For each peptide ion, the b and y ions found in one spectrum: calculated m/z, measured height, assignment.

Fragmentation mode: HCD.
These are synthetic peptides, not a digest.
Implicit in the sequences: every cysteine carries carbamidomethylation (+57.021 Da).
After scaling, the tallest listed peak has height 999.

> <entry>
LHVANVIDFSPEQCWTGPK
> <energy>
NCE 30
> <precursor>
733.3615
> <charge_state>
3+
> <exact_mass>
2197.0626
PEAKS
147.113; 163 [y1]
244.166; 144 [y2]
251.150; 208 [b2]
301.187; 138 [y3]
350.219; 148 [b3]
374.229; 117 [b7++]
402.235; 93 [y4]
431.743; 148 [b8++]
535.299; 96 [b5]
551.753; 999 [y9++]
588.314; 70 [y5]
595.269; 162 [y10++]
634.367; 647 [b6]
747.451; 164 [b7]
748.345; 78 [y6]
832.393; 63 [y14++]
862.478; 477 [b8]
876.403; 232 [y7]
1005.446; 128 [y8]
1009.547; 155 [b9]
1096.579; 156 [b10]
1102.499; 704 [y9]
1189.531; 121 [y10]

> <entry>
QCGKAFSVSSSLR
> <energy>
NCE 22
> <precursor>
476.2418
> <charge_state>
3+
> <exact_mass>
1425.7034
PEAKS
175.119; 27 [y1]
231.637; 14 [y4++]
275.153; 116 [y5++]
288.203; 19 [y2]
289.096; 36 [b2]
324.687; 50 [y6++]
346.663; 25 [b6++]
368.203; 9 [y7++]
375.235; 106 [y3]
390.179; 20 [b7++]
439.713; 54 [b8++]
441.738; 20 [y8++]
462.267; 304 [y4]
474.213; 27 [b4]
483.229; 21 [b9++]
541.304; 36 [y10++]
545.250; 10 [b5]
549.299; 999 [y5]
569.814; 168 [y11++]
648.367; 133 [y6]
649.830; 107 [y12++]
692.318; 18 [b6]
735.400; 96 [y7]
779.350; 25 [b7]
878.419; 8 [b8]
882.468; 9 [y8]
953.505; 11 [y9]

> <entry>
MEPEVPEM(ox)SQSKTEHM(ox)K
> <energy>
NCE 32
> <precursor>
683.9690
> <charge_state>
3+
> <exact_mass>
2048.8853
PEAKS
147.113; 53 [y1]
261.090; 221 [b2]
294.148; 81 [y2]
431.207; 36 [y3]
546.261; 15 [y9++]
586.254; 34 [b5]
619.779; 53 [y10++]
661.297; 67 [y5]
732.827; 999 [y12++]
782.361; 294 [y13++]
846.882; 83 [y14++]
876.424; 52 [y7]
895.408; 303 [y15++]
1091.515; 48 [y9]
1238.550; 14 [y10]
1464.646; 50 [y12]

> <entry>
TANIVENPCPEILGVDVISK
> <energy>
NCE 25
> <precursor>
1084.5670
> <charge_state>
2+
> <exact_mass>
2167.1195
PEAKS
147.113; 15 [y1]
234.145; 96 [y2]
287.135; 153 [b3]
347.229; 68 [y3]
400.219; 225 [b4]
446.297; 21 [y4]
499.287; 181 [b5]
561.324; 123 [y5]
628.330; 157 [b6]
660.393; 15 [y6]
713.884; 58 [y13++]
717.414; 125 [y7]
742.373; 210 [b7]
770.906; 44 [y14++]
830.498; 106 [y8]
835.427; 33 [y15++]
839.426; 40 [b8]
884.961; 41 [y16++]
941.503; 20 [y17++]
943.582; 14 [y9]
998.525; 38 [y18++]
999.456; 51 [b9]
1169.678; 211 [y11]
1329.708; 82 [y12]
1338.636; 42 [b12]
1426.761; 999 [y13]
1451.720; 34 [b13]
1540.804; 313 [y14]
1607.810; 37 [b15]
1669.847; 270 [y15]
1768.915; 124 [y16]

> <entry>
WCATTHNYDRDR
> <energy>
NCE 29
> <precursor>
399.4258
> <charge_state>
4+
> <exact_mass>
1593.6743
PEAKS
175.119; 550 [y1]
223.627; 166 [y3++]
290.146; 85 [y2]
325.818; 280 [y7+++]
359.500; 170 [y8+++]
362.672; 121 [y5++]
393.183; 115 [y9+++]
416.862; 148 [y10+++]
419.694; 480 [y6++]
446.247; 27 [y3]
470.206; 213 [y11+++]
488.223; 594 [y7++]
538.747; 480 [y8++]
589.271; 999 [y9++]
624.789; 373 [y10++]

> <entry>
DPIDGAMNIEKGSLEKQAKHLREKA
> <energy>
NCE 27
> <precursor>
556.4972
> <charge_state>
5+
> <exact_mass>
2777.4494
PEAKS
213.087; 999 [b2]
326.171; 540 [b3]
360.881; 72 [y9+++]
403.579; 77 [y10+++]
441.198; 359 [b4]
441.269; 63 [y7++]
476.788; 90 [y8++]
532.306; 379 [y14+++]
540.817; 231 [y9++]
569.257; 134 [b6]
575.004; 324 [y15+++]
604.865; 158 [y10++]
618.018; 449 [y16+++]
655.713; 387 [y17+++]
669.386; 110 [y11++]
693.727; 809 [y18+++]
737.407; 925 [y19+++]
761.086; 211 [y20+++]
780.094; 767 [y21+++]
797.955; 105 [y14++]
818.436; 878 [y22+++]

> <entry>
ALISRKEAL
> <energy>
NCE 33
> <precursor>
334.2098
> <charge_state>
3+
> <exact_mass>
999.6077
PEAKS
132.102; 228 [y1]
185.128; 75 [b2]
203.139; 82 [y2]
271.176; 9 [b5++]
352.208; 159 [y6++]
399.745; 46 [b7++]
408.751; 196 [y7++]
460.277; 46 [y4]
465.293; 13 [y8++]
616.378; 55 [y5]
703.410; 999 [y6]
798.483; 35 [b7]
816.494; 211 [y7]

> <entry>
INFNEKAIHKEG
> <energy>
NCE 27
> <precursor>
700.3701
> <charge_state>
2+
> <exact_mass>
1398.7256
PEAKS
228.134; 315 [b2]
333.177; 386 [y3]
375.203; 98 [b3]
470.236; 291 [y4]
586.807; 455 [y10++]
598.333; 999 [b10++]
643.828; 516 [y11++]
654.357; 274 [y6]
662.854; 656 [b11++]
782.452; 177 [y7]
817.420; 145 [b7]
930.504; 245 [b8]
1025.537; 262 [y9]
1067.563; 417 [b9]
1172.606; 250 [y10]

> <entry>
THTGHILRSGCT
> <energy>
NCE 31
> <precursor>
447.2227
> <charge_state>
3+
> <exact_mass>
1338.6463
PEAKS
120.066; 354 [y1]
239.114; 669 [b2]
267.625; 224 [b5++]
280.096; 52 [y2]
324.167; 37 [b6++]
340.162; 90 [b3]
380.709; 10 [b7++]
397.183; 65 [b4]
403.713; 24 [y7++]
424.150; 11 [y4]
458.759; 28 [b8++]
472.243; 202 [y8++]
500.753; 110 [y9++]
530.786; 61 [b10++]
534.242; 435 [b5]
551.277; 267 [y10++]
580.251; 284 [y5]
610.801; 142 [b11++]
619.807; 74 [y11++]
647.326; 65 [b6]
693.335; 999 [y6]
806.419; 471 [y7]
943.478; 11 [y8]
1000.499; 51 [y9]

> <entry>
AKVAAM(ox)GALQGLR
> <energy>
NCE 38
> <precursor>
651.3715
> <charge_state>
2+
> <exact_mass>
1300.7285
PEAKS
175.119; 450 [y1]
200.139; 999 [b2]
299.208; 565 [b3]
345.224; 178 [y3]
370.245; 227 [b4]
473.283; 159 [y4]
586.367; 153 [y5]
657.404; 116 [y6]
714.426; 823 [y7]
861.461; 240 [y8]
932.498; 200 [y9]
1003.535; 366 [y10]
1102.604; 148 [y11]

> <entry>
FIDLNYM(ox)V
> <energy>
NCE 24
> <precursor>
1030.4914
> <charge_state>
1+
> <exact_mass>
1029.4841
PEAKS
261.160; 66 [b2]
265.122; 285 [y2]
376.187; 194 [b3]
428.185; 459 [y3]
489.271; 160 [b4]
542.228; 619 [y4]
603.314; 575 [b5]
655.312; 221 [y5]
766.377; 999 [b6]
770.339; 265 [y6]
913.412; 584 [b7]

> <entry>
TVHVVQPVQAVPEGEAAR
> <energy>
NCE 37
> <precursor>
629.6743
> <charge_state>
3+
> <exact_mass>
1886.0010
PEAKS
175.119; 112 [y1]
201.123; 31 [b2]
246.156; 11 [y2]
317.193; 55 [y3]
332.692; 78 [b6++]
338.182; 148 [b3]
365.180; 150 [y7++]
381.219; 164 [b7++]
430.753; 66 [b8++]
437.251; 160 [b4]
494.782; 43 [b9++]
503.257; 205 [y5]
514.262; 9 [y10++]
530.301; 43 [b10++]
536.319; 143 [b5]
612.323; 16 [y12++]
632.300; 100 [y6]
664.378; 436 [b6]
729.353; 999 [y7]
761.430; 18 [b7]
828.421; 52 [y8]
860.499; 113 [b8]
899.458; 96 [y9]
988.557; 26 [b9]
1027.517; 103 [y10]
1059.595; 59 [b10]

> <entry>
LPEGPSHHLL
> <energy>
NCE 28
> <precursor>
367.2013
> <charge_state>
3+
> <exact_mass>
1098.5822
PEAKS
132.102; 277 [y1]
211.144; 85 [b2]
245.186; 264 [y2]
260.156; 18 [y4++]
340.187; 11 [b3]
352.198; 180 [y6++]
380.709; 337 [y7++]
382.245; 483 [y3]
397.208; 63 [b4]
428.209; 746 [b8++]
445.230; 182 [y8++]
484.751; 110 [b9++]
493.756; 999 [y9++]
494.261; 433 [b5]
519.304; 234 [y4]
703.389; 189 [y6]
718.352; 119 [b7]
760.410; 964 [y7]
855.411; 50 [b8]
889.453; 365 [y8]